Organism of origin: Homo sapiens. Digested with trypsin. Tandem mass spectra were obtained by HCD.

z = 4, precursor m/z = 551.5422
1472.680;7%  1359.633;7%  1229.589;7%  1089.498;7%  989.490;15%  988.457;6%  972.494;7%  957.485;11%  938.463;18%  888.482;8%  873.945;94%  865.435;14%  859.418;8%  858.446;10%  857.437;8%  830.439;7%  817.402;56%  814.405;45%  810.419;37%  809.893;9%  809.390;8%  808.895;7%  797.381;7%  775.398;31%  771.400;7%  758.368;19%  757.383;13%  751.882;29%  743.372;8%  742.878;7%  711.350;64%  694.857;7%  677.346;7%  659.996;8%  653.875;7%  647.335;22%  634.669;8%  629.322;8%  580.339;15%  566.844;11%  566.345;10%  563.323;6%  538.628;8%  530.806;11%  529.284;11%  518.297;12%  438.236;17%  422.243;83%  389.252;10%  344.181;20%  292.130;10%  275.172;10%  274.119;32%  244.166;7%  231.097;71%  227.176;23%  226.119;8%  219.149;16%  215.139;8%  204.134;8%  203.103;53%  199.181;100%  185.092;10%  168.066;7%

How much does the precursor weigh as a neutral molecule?
In daltons, 2202.140, from (m/z − 1.00728) × 4.

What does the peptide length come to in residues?
It contains 18 residues.

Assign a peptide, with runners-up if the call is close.
LITELMNERNTLQEENKK
Probability correct: 99%

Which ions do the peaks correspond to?
199.181 (a2), 203.103 (internal TE-28), 215.139 (internal IT), 227.176 (b2), 231.097 (internal TE), 344.181 (internal ITE), 389.252 (y3), 518.297 (y4), 629.322 (y5-18), 647.335 (y5), 694.857 (y11(2+)), 742.878 (y12-18(2+)), 743.372 (y12-17(2+)), 751.882 (y12(2+)), 757.383 (y6-18), 758.368 (y6-17), 775.398 (y6), 808.895 (y13-17(2+)), 809.390 (y13-17(2+) isotope), 809.893 (y13-17(2+) 2nd isotope), 817.402 (y13(2+)), 865.435 (y14-17(2+)), 873.945 (y14(2+)), 888.482 (y7), 938.463 (y15(2+)), 972.494 (y8-17)